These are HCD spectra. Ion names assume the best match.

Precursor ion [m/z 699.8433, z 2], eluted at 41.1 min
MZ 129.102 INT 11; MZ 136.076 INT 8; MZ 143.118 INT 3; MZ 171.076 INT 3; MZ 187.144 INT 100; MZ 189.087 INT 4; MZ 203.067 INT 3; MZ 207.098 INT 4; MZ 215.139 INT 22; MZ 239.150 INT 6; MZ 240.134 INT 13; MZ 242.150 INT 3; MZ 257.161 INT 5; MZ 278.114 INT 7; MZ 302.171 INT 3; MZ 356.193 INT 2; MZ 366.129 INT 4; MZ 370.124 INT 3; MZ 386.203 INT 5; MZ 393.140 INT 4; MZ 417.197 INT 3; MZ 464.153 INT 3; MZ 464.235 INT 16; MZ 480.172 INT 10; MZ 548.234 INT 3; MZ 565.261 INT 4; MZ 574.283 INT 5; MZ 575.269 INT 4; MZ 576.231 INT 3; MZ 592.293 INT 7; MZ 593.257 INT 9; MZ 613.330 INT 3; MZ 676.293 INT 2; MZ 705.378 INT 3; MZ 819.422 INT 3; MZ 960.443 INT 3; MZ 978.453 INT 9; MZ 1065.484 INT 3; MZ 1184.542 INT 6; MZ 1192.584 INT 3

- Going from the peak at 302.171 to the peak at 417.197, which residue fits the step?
  The interval measures 115.026 and matches aspartate (D), residue mass 115.027.

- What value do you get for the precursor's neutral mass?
  The value is 1397.672 Da, the product of (m/z − 1.00728) and 2.

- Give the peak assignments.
  y2: 207.10
y4: 464.24
y5: 592.29
y6: 705.38
y7: 819.42
y10: 1184.54
b2: 215.14
b3: 302.17
b4: 417.20
b10: 1192.58
y2-H2O: 189.09
y5-H2O: 574.28
y5-NH3: 575.27
b6-H2O: 676.29
a2: 187.14
internal SD: 203.07
internal IQ: 242.15
internal QK: 257.16
internal YN: 278.11
internal NIQ: 356.19
internal SDY: 366.13
internal QKE: 386.20
internal DYN: 393.14
internal SDYN: 480.17
imm. Y: 136.08

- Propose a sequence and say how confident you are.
  TLSDYNIQKEST
Match confidence: 0.99
Other candidates: none